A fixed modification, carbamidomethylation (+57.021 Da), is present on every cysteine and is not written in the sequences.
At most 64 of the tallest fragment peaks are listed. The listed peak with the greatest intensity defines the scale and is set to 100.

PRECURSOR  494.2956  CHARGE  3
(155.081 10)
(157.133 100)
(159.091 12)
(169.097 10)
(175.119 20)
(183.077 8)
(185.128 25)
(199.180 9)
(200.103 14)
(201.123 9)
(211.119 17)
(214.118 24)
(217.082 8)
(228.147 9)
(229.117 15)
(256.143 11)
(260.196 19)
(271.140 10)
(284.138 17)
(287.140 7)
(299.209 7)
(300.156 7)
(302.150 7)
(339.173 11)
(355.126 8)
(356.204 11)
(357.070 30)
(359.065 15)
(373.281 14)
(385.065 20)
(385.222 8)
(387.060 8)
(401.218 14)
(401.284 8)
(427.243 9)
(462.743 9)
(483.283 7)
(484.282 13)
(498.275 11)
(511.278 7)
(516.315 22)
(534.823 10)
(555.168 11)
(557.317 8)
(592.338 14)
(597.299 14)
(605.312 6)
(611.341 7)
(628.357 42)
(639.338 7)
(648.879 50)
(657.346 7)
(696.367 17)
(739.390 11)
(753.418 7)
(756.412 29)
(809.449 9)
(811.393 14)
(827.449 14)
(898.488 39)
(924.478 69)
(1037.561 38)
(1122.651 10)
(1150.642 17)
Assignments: 157.133 (a2); 648.879 (y11++); 185.128 (b2); 260.196 (y2); 592.338 (y10++); 373.281 (y3); 534.823 (y9++); 385.222 (LDR internal); 611.341 (b11++)
Sequence: ALLDRPDVIDLLK (prob. 90%)
Formula: C67H117N17O20
Error: -0.7 ppm
Intensity explained: 24%
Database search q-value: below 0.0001
From protein: Hint domain-containing protein (SPO2693, Q5LQ03)
Measured neutral mass: 1479.865 Da
Order taken from the database: A1-L2, R5-D10, L12-K13

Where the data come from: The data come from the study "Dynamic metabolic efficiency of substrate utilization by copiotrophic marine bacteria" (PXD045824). The study covers Alteromonas macleodii and Ruegeria pomeroyi DSS-3. Experimental condition: strain: DSS-3; material: cells; medium: glucose + acetate. Digestion of the proteins employed trypsin. MS/MS acquired on Orbitrap Fusion.